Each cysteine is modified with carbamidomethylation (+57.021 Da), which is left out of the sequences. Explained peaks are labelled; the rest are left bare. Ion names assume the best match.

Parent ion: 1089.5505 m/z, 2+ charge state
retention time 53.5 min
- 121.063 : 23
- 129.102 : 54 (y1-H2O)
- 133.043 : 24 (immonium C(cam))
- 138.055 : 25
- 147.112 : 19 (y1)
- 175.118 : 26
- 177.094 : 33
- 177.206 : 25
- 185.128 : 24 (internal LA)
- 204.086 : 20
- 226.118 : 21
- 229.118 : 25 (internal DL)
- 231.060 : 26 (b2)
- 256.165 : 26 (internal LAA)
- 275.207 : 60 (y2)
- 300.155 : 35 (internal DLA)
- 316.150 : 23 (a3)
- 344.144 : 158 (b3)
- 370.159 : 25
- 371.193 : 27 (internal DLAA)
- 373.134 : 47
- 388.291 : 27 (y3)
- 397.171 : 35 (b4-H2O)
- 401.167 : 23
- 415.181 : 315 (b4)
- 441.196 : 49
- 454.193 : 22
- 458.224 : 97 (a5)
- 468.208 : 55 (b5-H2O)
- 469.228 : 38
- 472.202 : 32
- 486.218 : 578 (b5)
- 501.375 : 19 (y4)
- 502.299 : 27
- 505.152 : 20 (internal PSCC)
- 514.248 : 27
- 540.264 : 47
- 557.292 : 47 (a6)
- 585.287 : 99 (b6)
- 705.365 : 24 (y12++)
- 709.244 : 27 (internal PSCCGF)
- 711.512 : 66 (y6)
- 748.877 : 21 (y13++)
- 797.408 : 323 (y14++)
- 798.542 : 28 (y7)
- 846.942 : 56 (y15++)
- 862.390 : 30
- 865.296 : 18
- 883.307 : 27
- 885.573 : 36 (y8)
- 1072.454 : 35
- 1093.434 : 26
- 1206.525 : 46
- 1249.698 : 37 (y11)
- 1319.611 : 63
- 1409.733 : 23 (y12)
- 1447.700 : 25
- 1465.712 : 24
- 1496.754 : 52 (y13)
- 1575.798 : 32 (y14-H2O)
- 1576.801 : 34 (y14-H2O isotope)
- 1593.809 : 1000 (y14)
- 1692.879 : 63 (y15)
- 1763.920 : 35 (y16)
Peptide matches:
1. DDLAAVPSCCGFSSPLLIKK 99%
PTMs: only the fixed ones; Elemental formula: C95H156N24O30S2; Calculated mass: 2177.0861 Da; Explained intensity: 82%; Bond coverage: 15 of 19; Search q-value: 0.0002; Cleavage: one end was not made by the enzyme; Order not fixed by the main ion series: C10-F12, P15-L16

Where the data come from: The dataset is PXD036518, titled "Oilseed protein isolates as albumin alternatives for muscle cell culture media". Alkaline extraction (pH 12.5), acid precipitation (pH 4.5), resolubilization at pH 7.2, 3 kDa ultrafiltration; DTT/IAA, S-trap trypsin digestion; nanoLC C18 100-min gradient, Orbitrap Exploris 480 DDA. The sample: organism: Brassica napus; material: rapeseed protein isolate; extract: alkaline extraction, acid precipitation, soluble at pH 7.2, ultrafiltration 3 kDa. Digestion enzyme: trypsin. Instrument: Orbitrap Exploris 480 (fragmentation by HCD).